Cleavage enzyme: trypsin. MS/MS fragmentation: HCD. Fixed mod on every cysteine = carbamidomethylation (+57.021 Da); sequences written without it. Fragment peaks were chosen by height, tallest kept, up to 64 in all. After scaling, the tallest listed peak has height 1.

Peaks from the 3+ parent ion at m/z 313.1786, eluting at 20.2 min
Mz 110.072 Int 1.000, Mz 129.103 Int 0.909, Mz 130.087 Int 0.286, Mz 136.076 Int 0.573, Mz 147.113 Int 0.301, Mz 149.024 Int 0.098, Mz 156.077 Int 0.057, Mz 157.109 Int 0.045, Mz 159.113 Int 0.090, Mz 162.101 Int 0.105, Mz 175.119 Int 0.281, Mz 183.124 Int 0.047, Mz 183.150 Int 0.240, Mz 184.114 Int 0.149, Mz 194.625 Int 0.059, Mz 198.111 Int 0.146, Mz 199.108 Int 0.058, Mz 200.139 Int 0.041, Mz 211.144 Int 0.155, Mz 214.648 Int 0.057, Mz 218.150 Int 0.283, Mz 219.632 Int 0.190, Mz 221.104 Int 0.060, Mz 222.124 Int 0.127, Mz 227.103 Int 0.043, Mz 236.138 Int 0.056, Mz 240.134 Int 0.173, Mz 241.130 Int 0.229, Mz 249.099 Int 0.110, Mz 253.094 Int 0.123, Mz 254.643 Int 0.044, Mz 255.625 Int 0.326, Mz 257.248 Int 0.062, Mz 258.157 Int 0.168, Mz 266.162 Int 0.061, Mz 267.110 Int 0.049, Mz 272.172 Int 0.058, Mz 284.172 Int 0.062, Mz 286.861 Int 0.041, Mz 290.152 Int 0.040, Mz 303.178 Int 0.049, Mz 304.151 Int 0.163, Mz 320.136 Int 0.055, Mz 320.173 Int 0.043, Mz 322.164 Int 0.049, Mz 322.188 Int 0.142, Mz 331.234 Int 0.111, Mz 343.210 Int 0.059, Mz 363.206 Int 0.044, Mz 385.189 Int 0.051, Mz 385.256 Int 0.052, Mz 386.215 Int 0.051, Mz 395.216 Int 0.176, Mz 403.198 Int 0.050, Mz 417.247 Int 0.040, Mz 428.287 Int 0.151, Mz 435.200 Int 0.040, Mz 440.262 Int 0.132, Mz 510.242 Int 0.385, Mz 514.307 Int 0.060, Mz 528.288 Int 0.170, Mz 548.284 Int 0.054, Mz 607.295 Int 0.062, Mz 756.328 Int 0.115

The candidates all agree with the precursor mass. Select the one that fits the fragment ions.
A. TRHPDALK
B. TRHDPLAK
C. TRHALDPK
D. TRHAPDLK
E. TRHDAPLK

The answer is B.

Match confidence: confident
Fragment ions: 147.113 y1; 218.150 y2; 331.234 y3; 428.287 y4; 214.648 y4^2+; 258.157 b2; 395.216 b3; 198.111 b3^2+; 510.242 b4; 255.625 b4^2+; 607.295 b5; 304.151 b5^2+; 129.103 y1-H2O; 130.087 y1-NH3; 200.139 y2-H2O; 241.130 b2-NH3; 183.150 PL-CO internal; 211.144 PL internal; 253.094 HD internal; 110.072 immonium H